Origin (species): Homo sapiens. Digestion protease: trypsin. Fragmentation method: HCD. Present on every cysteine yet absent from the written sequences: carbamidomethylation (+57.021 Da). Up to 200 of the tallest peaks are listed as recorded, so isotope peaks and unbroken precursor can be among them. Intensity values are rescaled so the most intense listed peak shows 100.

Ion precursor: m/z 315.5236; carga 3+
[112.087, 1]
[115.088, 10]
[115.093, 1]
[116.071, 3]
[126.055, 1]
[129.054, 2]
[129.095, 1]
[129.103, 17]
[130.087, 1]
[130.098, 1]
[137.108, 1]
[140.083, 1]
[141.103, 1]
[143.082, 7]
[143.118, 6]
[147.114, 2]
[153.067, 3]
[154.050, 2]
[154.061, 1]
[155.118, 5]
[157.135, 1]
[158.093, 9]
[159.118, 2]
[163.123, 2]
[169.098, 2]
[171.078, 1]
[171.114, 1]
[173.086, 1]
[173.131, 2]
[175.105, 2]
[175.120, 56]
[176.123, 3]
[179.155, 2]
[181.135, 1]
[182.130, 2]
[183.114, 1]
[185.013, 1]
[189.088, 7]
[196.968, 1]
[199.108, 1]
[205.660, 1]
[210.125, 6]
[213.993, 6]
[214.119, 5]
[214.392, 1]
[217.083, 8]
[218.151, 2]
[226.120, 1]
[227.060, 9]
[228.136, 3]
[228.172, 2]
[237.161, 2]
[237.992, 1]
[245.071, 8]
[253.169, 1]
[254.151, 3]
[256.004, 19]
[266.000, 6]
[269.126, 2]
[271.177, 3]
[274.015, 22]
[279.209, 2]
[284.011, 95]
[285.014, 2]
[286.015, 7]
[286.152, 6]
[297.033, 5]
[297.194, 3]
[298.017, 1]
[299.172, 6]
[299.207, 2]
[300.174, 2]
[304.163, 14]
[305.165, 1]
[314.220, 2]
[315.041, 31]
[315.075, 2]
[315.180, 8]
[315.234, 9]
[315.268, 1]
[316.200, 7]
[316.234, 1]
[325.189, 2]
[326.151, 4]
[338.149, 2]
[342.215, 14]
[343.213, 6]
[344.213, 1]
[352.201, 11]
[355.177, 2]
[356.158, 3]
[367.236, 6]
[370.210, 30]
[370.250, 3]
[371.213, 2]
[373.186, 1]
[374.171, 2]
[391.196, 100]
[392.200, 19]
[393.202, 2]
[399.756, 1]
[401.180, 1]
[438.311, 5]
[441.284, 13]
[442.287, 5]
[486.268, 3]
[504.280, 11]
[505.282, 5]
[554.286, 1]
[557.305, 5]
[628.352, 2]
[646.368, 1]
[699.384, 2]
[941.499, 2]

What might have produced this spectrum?
VKAAALSER
Match probability: 0.99

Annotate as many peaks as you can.
112.087: imm R-NH3
141.103: b3-H2O^2+
158.093: y1-NH3
175.120: y1
176.123: y1 13C
214.119: int AAA
228.172: b2
271.177: int KAA
286.152: y2-H2O
299.207: b3
304.163: y2
305.165: y2 13C
342.215: int KAAA
370.250: b4
373.186: y3-H2O
374.171: y3-NH3
391.196: y3
392.200: y3 13C
393.202: y3 13C2
441.284: b5
442.287: b5 13C
486.268: y4-H2O
504.280: y4
505.282: y4 13C
557.305: y5-H2O
699.384: y7-H2O

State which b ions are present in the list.
b2, b3, b4 and b5.

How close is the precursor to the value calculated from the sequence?
The calculated value is m/z 315.5223, and the resulting error is +4.1 ppm.

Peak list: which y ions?
y1, y2, y3 and y4.